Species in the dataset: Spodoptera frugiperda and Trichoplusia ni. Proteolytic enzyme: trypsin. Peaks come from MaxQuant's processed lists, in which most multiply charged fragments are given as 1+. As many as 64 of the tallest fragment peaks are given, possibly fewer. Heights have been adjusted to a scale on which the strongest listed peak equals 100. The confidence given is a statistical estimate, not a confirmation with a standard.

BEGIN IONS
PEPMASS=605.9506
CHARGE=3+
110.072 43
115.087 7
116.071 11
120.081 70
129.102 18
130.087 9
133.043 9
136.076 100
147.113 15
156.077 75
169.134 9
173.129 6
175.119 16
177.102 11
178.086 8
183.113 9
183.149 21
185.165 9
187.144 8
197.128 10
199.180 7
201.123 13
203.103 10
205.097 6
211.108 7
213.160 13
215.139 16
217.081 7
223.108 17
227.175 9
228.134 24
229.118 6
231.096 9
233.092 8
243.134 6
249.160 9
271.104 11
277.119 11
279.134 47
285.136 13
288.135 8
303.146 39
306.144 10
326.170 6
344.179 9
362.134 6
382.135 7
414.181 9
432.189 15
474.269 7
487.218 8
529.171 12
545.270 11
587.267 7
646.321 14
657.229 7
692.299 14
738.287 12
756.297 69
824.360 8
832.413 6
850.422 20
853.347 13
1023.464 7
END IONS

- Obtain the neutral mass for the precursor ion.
  It comes to 1814.830 Da, via (m/z − 1.00728) × 3.

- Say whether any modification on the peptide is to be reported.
  Yes (oxidation on M3).

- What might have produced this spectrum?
  - VQM[+15.9949]HEDPIGFTLEFH	strong

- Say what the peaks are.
  110.07 → Imm-H
120.08 → Imm-F
156.08 → y1
177.10 → int. GF-CO
187.14 → int. TL-CO
197.13 → int. TL-H2O
205.10 → int. GF
211.11 → b2-NH3
215.14 → int. TL
228.13 → b2
243.13 → int. LE
277.12 → int. EF
285.14 → y2-H2O
288.14 → int. GFT-H2O
303.15 → y2
306.14 → int. GFT
326.17 → int. DPI
344.18 → int. TLE
382.14 → int. HED
414.18 → y3-H2O
432.19 → y3
529.17 → int. M[+15.9949]HED
545.27 → y4
646.32 → y5
692.30 → b6-CH4SO
738.29 → b6-H2O
756.30 → b6
832.41 → y7-H2O
850.42 → y7
853.35 → b7
1023.46 → b9

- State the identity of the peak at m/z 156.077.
  The peak at m/z 156.077 is y1: the last residue (H), charge 1+.

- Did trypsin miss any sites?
  Zero.